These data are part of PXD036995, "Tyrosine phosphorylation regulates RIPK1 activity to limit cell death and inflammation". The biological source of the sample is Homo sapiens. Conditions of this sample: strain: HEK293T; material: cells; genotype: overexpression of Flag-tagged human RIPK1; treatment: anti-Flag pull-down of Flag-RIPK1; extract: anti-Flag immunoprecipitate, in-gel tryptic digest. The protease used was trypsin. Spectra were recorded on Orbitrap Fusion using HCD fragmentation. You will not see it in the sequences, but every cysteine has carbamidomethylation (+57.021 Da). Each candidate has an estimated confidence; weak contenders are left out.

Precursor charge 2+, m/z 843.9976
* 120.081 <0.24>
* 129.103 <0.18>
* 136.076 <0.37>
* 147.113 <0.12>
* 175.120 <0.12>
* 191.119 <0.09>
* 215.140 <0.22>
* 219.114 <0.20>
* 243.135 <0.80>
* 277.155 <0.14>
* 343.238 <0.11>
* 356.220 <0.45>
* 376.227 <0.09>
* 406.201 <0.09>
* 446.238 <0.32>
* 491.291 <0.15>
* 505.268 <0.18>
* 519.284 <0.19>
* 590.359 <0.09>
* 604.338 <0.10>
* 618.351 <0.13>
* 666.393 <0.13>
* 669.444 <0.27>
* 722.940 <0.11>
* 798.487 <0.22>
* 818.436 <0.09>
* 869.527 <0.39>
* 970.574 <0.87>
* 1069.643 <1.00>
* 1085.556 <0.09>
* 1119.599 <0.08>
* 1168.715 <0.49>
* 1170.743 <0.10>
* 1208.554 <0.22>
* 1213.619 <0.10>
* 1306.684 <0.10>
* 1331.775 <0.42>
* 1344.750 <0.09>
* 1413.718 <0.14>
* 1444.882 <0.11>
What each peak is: y10 = 1069.643; y9 = 970.574; b2 = 243.135; y11 = 1168.715; b3 = 356.220; y12 = 1331.775; y8 = 869.527; Imm-Y = 136.076; y6 = 669.444; y7 = 798.487; a2 = 215.140; b4 = 519.284; internal-EIYV = 505.268; y1-H2O = 129.103; a4 = 491.291; internal-IY = 277.155; y12++ = 666.393; b5 = 618.351; y1 = 147.113; y13++ = 722.940; y3 = 343.238; internal-EIY = 406.201; internal-IYV = 376.227; b12 = 1344.750; a5 = 590.359
Match: LEIYVVTAEGLRPVK (confident)
Theoretical neutral mass: 1685.9716 Da
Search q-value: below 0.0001
From protein: DNA damage-binding protein 1 (DDB1, Q16531)
Protein's organism: Homo sapiens